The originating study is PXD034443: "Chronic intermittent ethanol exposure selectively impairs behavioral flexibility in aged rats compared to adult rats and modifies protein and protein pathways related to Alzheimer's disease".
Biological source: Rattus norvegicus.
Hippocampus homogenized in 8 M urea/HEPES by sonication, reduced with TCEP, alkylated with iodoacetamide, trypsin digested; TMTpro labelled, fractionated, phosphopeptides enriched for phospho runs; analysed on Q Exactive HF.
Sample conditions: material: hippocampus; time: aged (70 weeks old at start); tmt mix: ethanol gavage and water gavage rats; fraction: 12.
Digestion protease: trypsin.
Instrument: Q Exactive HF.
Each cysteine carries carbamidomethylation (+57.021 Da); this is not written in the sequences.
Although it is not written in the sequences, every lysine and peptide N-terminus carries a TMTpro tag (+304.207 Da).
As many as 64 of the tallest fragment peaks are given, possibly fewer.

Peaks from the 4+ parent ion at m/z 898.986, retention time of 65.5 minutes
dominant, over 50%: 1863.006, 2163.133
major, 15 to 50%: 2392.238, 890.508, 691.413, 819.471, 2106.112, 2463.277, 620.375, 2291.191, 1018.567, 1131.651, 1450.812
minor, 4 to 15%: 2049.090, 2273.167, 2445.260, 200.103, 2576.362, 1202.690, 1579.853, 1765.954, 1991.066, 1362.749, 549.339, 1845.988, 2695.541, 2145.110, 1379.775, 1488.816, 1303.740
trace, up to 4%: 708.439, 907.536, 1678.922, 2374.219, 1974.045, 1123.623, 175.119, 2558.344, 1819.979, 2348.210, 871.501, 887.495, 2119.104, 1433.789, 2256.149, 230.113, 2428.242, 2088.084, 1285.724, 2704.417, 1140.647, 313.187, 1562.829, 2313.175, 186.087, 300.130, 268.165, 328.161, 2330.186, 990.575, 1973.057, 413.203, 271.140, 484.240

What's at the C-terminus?
R, arginine.

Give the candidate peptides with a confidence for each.
MLAAQAQLATQGGGQPSVEAPAAPRPTATQLTR
Estimated confidence: near certain

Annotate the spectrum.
{"y1": 175.119, "int. QG": 186.087, "int. AQ": 200.103, "int. TQ": 230.113, "int. AAQ": 271.140, "int. QGGG": 300.130, "int. AQL": 313.187, "int. QAQ": 328.161, "int. PSVE": 413.203, "int. PSVEA": 484.240, "b2": 549.339, "b3": 620.375, "b4": 691.413, "b5": 819.471, "y8": 887.495, "b6": 890.508, "a7": 990.575, "b7": 1018.567, "y10-17": 1123.623, "b8": 1131.651, "y10": 1140.647, "b9": 1202.690, "b10-18": 1285.724, "b10": 1303.740, "y13-17": 1362.749, "y13": 1379.775, "y14-17": 1433.789, "y14": 1450.812, "b12": 1488.816, "y15-17": 1562.829, "y15": 1579.853, "y16": 1678.922, "y17": 1765.954, "y18-17": 1845.988, "y18": 1863.006, "y19-18": 1973.057, "y19-17": 1974.045, "y19": 1991.066, "y21-17": 2088.084, "y22-17": 2145.110, "y23-17": 2273.167, "y24-17": 2374.219, "y25-17": 2445.260, "y26-17": 2558.344}

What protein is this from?
Mitochondrial glutamate carrier 1 (Slc25a22, A0A0G2K5L2), residues 143 to 175.